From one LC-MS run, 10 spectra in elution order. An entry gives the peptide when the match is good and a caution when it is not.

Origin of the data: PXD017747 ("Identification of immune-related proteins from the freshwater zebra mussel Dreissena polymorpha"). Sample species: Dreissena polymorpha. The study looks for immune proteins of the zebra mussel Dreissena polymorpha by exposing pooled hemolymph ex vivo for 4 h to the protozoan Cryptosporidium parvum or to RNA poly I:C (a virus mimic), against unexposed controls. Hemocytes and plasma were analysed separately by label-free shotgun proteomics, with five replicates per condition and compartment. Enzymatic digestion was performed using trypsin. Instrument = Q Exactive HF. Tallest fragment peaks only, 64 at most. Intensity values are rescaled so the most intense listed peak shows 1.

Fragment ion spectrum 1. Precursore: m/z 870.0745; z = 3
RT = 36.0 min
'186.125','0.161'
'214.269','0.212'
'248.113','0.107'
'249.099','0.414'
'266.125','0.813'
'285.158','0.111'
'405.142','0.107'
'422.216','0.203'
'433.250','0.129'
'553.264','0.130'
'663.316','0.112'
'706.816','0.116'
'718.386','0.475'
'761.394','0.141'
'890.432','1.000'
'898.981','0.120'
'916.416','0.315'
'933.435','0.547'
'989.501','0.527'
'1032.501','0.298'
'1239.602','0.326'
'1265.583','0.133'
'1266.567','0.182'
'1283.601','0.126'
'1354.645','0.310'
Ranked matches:
1. HQGVMVGMGLKDC[Carbamidomethyl]YVGDEAQSK[Carbamyl]R (0.30)
2. HQGVMVGMGLK[Carbamyl]DC[Carbamidomethyl]YVGDEAQSKR (0.05)
Annotation for the leading candidate:
- y3 +SK[Carbamyl]R, 433.25
- y6 +EAQ, 761.39
- y8 +GD, 933.44
- y9 +V, 1032.50
- b2 +HQ, 266.13
- b4 +GV, 422.22
- b5 +M, 553.26
- y8-NH3, 916.42
- b2-H2O, 248.11
- b2-NH3, 249.10
- int QGV, 285.16

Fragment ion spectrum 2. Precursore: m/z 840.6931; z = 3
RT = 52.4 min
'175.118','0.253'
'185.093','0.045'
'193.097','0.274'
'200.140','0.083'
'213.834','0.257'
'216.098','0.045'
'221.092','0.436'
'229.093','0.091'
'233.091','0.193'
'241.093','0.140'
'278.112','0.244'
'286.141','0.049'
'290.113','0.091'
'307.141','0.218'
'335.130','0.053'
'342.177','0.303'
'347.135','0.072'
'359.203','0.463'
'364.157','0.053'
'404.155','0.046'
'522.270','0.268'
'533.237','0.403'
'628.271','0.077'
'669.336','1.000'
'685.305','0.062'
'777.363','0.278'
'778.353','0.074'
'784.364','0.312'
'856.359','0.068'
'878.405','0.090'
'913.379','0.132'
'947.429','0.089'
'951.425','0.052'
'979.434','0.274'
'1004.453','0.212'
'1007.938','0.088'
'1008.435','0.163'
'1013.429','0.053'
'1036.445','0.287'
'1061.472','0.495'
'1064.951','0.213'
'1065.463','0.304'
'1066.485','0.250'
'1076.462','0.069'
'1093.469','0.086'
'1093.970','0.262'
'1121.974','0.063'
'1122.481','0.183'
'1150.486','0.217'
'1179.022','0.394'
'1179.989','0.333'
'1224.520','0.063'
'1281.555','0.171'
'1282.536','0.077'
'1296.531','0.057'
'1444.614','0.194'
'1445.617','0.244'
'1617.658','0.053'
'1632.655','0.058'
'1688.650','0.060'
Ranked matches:
1. YGGGGGGGGGGRGD[Methyl]YGYGGYDFYPSR (0.45)
2. YGGGGGGGGGGR[Methyl]GDYGYGGYDFYPSR (0.40)
Annotation for the leading candidate:
- y1 +R, 175.12
- y3 +PS, 359.20
- y4 +Y, 522.27
- y5 +F, 669.34
- y6 +D, 784.36
- y7 +Y, 947.43
- y8 +G, 1004.45
- y9 +G, 1061.47
- y10 +Y, 1224.52
- y11 +G, 1281.56
- y12 +Y, 1444.61
- y18²⁺, 979.43
- y19²⁺ +G, 1007.94
- y20²⁺ +G, 1036.45
- y21²⁺ +G, 1064.95
- y22²⁺ +G, 1093.47
- y23²⁺ +G, 1121.97
- y24²⁺ +G, 1150.49
- y25²⁺ +G, 1179.02
- b2 +YG, 221.09
- b3 +G, 278.11
- b4 +G, 335.13
- b14, 1076.46
- b16 +YG, 1296.53
- y3-NH3, 342.18
- a2, 193.10
- a4, 307.14
- int PS, 185.09
- int GGGG, 229.09
- y19²⁺ iso1, 1008.44
- y12 iso1, 1445.62

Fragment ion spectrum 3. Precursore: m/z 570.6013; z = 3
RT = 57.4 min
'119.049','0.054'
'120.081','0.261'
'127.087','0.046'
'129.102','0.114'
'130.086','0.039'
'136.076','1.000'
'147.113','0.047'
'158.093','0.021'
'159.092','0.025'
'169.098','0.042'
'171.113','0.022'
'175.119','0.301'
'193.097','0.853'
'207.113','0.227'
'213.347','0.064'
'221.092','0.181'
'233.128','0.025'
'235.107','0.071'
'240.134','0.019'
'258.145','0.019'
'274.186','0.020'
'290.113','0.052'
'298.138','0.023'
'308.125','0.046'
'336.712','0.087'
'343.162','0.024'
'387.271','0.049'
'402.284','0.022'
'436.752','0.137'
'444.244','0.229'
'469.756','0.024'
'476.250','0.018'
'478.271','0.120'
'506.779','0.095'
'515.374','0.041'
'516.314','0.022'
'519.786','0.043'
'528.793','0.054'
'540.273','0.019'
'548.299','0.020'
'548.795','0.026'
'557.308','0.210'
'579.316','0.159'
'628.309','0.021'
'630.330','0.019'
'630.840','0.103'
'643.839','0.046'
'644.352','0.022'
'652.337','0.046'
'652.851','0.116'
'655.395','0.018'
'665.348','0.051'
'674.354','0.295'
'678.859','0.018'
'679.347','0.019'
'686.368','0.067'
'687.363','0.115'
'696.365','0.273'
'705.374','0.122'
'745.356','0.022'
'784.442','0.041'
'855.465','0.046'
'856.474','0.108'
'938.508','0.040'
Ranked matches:
1. GYSFTTT[Phospho]AEREIVR (0.80)
2. GYSFTT[Phospho]TAEREIVR (0.15)
Annotation for the leading candidate:
- y1 +R, 175.12
- y2 +V, 274.19
- y3 +I, 387.27
- y4 +E, 516.31
- y5²⁺ +R, 336.71
- y7²⁺ +AE, 436.75
- y10²⁺ +TTT[Phospho], 628.31
- y12²⁺ +SF, 745.36
- b2 +GY, 221.09
- b3 +S, 308.13
- y1-NH3, 158.09
- y5-NH3, 655.40
- y7-NH3, 855.47
- y8-H3PO4²⁺, 478.27
- y9-H3PO4²⁺, 528.79
- y10-H3PO4²⁺, 579.32
- y11-H3PO4²⁺, 652.85
- y12-H3PO4²⁺, 696.37
- b3-H2O, 290.11
- a2, 193.10
- int SF-CO, 207.11
- int SF, 235.11
- immonium F, 120.08
- immonium Y, 136.08

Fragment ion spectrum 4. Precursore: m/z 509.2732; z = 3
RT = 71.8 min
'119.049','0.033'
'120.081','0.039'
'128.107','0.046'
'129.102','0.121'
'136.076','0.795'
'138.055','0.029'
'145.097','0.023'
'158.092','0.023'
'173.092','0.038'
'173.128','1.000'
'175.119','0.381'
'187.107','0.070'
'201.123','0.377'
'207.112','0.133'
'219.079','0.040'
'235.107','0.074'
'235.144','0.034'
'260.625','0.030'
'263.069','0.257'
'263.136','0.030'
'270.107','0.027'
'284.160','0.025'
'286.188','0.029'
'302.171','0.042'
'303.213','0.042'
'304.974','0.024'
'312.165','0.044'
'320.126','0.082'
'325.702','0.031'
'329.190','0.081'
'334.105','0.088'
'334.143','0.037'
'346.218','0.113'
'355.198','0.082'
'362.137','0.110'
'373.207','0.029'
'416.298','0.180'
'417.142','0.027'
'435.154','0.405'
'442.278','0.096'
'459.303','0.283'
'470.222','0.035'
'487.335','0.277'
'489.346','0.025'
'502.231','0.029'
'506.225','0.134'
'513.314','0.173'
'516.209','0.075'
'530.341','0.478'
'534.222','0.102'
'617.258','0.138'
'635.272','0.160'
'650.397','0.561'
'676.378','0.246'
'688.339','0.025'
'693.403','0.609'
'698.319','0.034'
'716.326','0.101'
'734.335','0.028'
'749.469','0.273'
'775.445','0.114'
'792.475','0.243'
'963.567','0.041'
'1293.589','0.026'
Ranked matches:
1. TVTAM[Oxidation]DVVYALK[Carbamyl]R (0.90)
PTMs: oxidation on M5 and carbamylation on K12
Annotation:
- y1 +R, 175.12
- y2 +K[Carbamyl], 346.22
- y3 +L, 459.30
- y4 +A, 530.34
- y5 +Y, 693.40
- y6 +V, 792.48
- b2 +TV, 201.12
- b3 +T, 302.17
- b4 +A, 373.21
- b6 +M[Oxidation]D, 635.27
- b7 +V, 734.34
- y1-NH3, 158.09
- y2-NH3, 329.19
- y3-NH3, 442.28
- y4-NH3, 513.31
- y5-NH3, 676.38
- y6-NH3, 775.45
- b3-H2O, 284.16
- b4-H2O, 355.20
- b5-H2O, 502.23
- b6-H2O, 617.26
- b7-H2O, 716.33
- a2, 173.13
- int TA-CO, 145.10
- int TA, 173.09
- int YA-CO, 207.11
- int AM[Oxidation], 219.08
- int YA, 235.11
- int VY-CO, 235.14
- int M[Oxidation]D, 263.07
- int VY, 263.14
- int TAM[Oxidation], 320.13
- int AM[Oxidation]D, 334.11
- int M[Oxidation]DV, 362.14
- int TAM[Oxidation]D, 435.15
- immonium Y, 136.08

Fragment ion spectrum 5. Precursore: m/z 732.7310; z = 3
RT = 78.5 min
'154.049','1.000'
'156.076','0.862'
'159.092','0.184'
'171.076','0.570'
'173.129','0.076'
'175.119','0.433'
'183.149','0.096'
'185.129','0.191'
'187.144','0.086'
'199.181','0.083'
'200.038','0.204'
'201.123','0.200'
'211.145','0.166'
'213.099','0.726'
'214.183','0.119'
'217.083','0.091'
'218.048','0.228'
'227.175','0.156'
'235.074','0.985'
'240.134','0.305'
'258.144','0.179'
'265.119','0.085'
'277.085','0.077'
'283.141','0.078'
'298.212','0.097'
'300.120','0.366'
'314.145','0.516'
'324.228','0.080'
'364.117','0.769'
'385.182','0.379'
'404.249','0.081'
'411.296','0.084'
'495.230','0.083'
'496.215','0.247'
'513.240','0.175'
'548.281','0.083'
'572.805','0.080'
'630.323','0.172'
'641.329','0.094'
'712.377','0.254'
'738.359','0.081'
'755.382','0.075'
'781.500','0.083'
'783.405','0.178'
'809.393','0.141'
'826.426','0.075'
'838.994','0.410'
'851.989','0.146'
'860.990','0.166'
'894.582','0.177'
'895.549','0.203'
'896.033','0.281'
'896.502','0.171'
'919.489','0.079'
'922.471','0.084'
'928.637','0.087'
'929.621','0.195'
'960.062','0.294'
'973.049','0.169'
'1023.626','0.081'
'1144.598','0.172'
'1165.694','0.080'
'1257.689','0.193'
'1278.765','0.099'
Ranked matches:
1. SM[Oxidation]ELSTLRPLILAAK[Carbamyl]QATGH (0.65)
Annotation:
- y1 +H, 156.08
- y2 +G, 213.10
- y3 +T, 314.15
- y4 +A, 385.18
- y5 +Q, 513.24
- y7 +AK[Carbamyl], 755.38
- y8 +A, 826.43
- b2 +SM[Oxidation], 235.07
- b3 +E, 364.12
- b10, 1144.60
- b10²⁺, 572.81
- b11 +I, 1257.69
- y5-H2O, 495.23
- y5-NH3, 496.22
- y7-NH3, 738.36
- y8-NH3, 809.39
- y9-NH3, 922.47
- y16-NH3²⁺, 851.99
- y18-NH3²⁺, 973.05
- b2-CH4SO, 171.08
- b3-CH4SO, 300.12
- int LS-CO, 173.13
- int PL-CO, 183.15
- int LA, 185.13
- int LI-CO, 199.18
- int LS, 201.12
- int PL, 211.15
- int LI, 227.18
- int M[Oxidation]E, 277.09
- int ILA, 298.21
- int PLI, 324.23
- int LILA, 411.30

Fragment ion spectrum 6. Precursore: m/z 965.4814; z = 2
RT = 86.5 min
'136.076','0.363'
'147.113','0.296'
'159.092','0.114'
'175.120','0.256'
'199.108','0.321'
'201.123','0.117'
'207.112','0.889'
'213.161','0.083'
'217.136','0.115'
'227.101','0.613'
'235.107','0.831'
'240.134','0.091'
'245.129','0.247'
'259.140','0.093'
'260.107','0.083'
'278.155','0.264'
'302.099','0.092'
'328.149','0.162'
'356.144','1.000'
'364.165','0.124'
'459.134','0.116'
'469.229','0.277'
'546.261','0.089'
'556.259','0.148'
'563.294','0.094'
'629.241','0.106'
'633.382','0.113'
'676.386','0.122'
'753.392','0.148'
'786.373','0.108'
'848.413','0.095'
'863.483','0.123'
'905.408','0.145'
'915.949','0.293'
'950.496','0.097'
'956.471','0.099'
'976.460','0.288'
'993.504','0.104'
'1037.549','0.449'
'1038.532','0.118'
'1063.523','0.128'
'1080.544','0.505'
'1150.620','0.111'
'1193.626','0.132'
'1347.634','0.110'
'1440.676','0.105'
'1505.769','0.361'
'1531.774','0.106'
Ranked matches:
1. SFFPEEISSMVLNK[Carbamyl]MK (0.75)
Annotation:
- y1 +K, 147.11
- y2 +M, 278.16
- y4 +NK[Carbamyl], 563.29
- y5 +L, 676.39
- y8 +SMV, 993.50
- y9 +S, 1080.54
- y10 +I, 1193.63
- y14²⁺, 848.41
- b2 +SF, 235.11
- y4-NH3, 546.26
- y9-NH3, 1063.52
- y13-NH3, 1531.77
- b3-H2O, 364.17
- a2, 207.11
- p-H2O²⁺, 956.47
- int PEE, 356.14
- int PEEI, 469.23
- int PEEIS, 556.26

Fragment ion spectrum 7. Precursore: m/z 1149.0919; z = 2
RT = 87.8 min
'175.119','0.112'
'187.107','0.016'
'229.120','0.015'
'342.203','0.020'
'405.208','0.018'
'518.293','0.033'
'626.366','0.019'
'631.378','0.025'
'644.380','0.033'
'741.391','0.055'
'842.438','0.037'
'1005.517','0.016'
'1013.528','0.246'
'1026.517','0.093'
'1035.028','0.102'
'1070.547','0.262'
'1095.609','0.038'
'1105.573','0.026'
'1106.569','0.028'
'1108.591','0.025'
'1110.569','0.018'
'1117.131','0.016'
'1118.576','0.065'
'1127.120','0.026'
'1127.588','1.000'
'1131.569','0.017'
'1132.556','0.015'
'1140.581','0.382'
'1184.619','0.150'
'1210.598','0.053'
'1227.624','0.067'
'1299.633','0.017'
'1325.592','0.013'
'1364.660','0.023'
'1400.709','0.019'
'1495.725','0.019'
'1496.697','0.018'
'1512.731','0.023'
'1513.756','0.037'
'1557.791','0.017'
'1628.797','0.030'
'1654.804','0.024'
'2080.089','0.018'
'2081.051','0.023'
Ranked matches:
1. LDLAGRDLTDYMMK[Carbamyl]ILTER (0.85)
PTMs: carbamylation on K14
Annotation:
- y1 +R, 175.12
- y3 +TE, 405.21
- y4 +L, 518.29
- y5 +I, 631.38
- y9, 1227.62
- y17²⁺, 1035.03
- b2 +LD, 229.12
- b3 +L, 342.20
- b6 +AGR, 626.37
- b7 +D, 741.39
- b10 +LTD, 1070.55
- b12 +YM, 1364.66
- y9-NH3, 1210.60
- y13-NH3, 1654.80
- y17-NH3²⁺, 1026.52
- p-NH3²⁺, 1140.58

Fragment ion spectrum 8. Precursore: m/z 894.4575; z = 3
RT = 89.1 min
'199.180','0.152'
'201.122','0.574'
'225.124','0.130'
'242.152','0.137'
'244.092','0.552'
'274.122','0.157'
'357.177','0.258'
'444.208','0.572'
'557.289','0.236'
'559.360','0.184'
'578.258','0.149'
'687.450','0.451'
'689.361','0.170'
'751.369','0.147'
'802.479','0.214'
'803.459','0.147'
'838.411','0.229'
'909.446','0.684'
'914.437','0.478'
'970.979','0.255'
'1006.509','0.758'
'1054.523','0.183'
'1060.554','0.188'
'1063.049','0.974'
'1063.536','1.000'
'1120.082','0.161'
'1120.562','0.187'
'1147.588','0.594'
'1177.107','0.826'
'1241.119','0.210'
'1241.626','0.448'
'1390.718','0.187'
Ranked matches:
1. SLQDIIAILGMDELSEEDKLTVAR with a sodium ion in place of a proton (+21.982 Da); the site is not settled (0.90)
Annotation:
- y5, 559.36
- y6 +K, 687.45
- y7 +D, 802.48
- y9 +EE, 1060.55
- y10 +S, 1147.59
- y16²⁺, 914.44
- y17²⁺ +I, 970.98
- y18²⁺ +A, 1006.51
- y19²⁺ +I, 1063.05
- y21²⁺ +DI, 1177.11
- y22²⁺ +Q, 1241.12
- b2 +SL, 201.12
- b4 +QD, 444.21
- b5 +I, 557.29
- y19-NH3²⁺, 1054.52
- int QD, 244.09
- int LQD, 357.18
- y22²⁺ iso1, 1241.63

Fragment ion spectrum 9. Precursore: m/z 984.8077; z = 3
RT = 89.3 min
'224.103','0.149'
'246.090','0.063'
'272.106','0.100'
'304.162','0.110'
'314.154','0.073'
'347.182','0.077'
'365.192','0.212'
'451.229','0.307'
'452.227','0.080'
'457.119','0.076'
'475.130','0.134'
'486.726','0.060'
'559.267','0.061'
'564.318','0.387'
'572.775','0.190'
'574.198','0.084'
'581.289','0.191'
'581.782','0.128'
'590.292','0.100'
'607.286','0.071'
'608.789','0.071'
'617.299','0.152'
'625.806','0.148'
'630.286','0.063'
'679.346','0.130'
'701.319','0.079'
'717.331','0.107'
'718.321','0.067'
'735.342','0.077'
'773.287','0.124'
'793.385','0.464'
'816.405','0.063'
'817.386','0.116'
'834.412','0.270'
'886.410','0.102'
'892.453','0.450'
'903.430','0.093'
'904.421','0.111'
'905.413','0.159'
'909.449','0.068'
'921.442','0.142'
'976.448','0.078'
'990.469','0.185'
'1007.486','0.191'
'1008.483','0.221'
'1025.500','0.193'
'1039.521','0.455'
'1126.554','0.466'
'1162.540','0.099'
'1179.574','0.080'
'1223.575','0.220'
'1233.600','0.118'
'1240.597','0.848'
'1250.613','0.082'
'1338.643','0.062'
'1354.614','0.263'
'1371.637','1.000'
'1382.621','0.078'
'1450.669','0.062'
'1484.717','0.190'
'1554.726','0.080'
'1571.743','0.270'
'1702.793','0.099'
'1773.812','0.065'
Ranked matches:
1. QVHPDTGVSSK[Carbamyl]AMSIMNSFVNDIFER (0.90)
PTMs: carbamylation on K11
Annotation:
- y2 +ER, 304.16
- y3 +F, 451.23
- y4 +I, 564.32
- y5 +D, 679.35
- y6 +N, 793.39
- y7 +V, 892.45
- y8 +F, 1039.52
- y9 +S, 1126.55
- y10 +N, 1240.60
- y11 +M, 1371.64
- y12 +I, 1484.72
- y13 +S, 1571.74
- y14 +M, 1702.79
- b3 +QVH, 365.19
- b7, 735.34
- b8 +V, 834.41
- b9 +S, 921.44
- b10 +S, 1008.48
- b11 +K[Carbamyl], 1179.57
- b11²⁺, 590.29
- b12 +A, 1250.61
- b12²⁺, 625.81
- y10-NH3, 1223.58
- y11-NH3, 1354.61
- y13-NH3, 1554.73
- y17-H2O²⁺, 1007.49
- b3-H2O, 347.18
- b5-H2O, 559.27
- b7-H2O, 717.33
- b7-NH3, 718.32
- b8-H2O, 816.41
- b8-NH3, 817.39
- b9-H2O, 903.43
- b9-NH3, 904.42
- b10-H2O, 990.47
- b11-NH3, 1162.54
- b11-H2O²⁺, 581.29
- b11-NH3²⁺, 581.78
- b12-NH3²⁺, 617.30
- b14-H2O, 1450.67
- b17-NH3²⁺, 905.41
- int MN, 246.09

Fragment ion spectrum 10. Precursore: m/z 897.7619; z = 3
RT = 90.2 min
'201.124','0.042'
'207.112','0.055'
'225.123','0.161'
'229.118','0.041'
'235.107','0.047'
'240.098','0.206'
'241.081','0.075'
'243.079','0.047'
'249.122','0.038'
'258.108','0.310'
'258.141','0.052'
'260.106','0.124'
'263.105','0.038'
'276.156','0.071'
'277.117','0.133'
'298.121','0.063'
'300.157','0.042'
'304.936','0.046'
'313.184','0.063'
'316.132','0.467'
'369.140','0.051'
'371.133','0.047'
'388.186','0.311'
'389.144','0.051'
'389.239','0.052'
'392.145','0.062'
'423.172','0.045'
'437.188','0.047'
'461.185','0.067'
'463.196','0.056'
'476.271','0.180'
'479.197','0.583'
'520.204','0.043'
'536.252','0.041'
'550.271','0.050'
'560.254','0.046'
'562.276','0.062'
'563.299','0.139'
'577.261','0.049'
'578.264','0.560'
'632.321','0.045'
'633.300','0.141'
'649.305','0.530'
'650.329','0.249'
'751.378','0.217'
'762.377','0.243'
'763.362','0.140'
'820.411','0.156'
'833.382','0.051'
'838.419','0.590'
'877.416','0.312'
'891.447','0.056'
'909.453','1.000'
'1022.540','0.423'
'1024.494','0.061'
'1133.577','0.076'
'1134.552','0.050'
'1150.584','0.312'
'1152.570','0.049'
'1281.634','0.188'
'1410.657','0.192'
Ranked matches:
1. [Acetyl]-LC[Carbamidomethyl]YVALDFEQEMQIASTSSSLEK (0.90)
PTMs: acetylation on the N-terminus and carbamidomethylation on C2
Annotation:
- y2 +EK, 276.16
- y3 +L, 389.24
- y4 +S, 476.27
- y5 +S, 563.30
- y6 +S, 650.33
- y7 +T, 751.38
- y8 +S, 838.42
- y9 +A, 909.45
- y10 +I, 1022.54
- y11 +Q, 1150.58
- y12 +M, 1281.63
- y13 +E, 1410.66
- b2 +[Acetyl]-LC[Carbamidomethyl], 316.13
- b3 +Y, 479.20
- b4 +V, 578.26
- b5 +A, 649.31
- b6 +L, 762.38
- b7 +D, 877.42
- b8 +F, 1024.49
- y2-H2O, 258.14
- y6-H2O, 632.32
- y6-NH3, 633.30
- y8-H2O, 820.41
- y9-H2O, 891.45
- y11-NH3, 1133.58
- b2-H2O, 298.12
- b3-H2O, 461.19
- b4-H2O, 560.25
- a4, 550.27
- int SL, 201.12
- int LD, 229.12
- int DF-CO, 235.11
- int EQ-H2O, 240.10
- int FE-CO, 249.12
- int EQ, 258.11
- int MQ, 260.11
- int DF, 263.11
- int FE, 277.12
- int ALD, 300.16
- int QIA, 313.18
- int DFE, 392.15
- int C[Carbamidomethyl]YV, 423.17
- int DFEQ, 520.20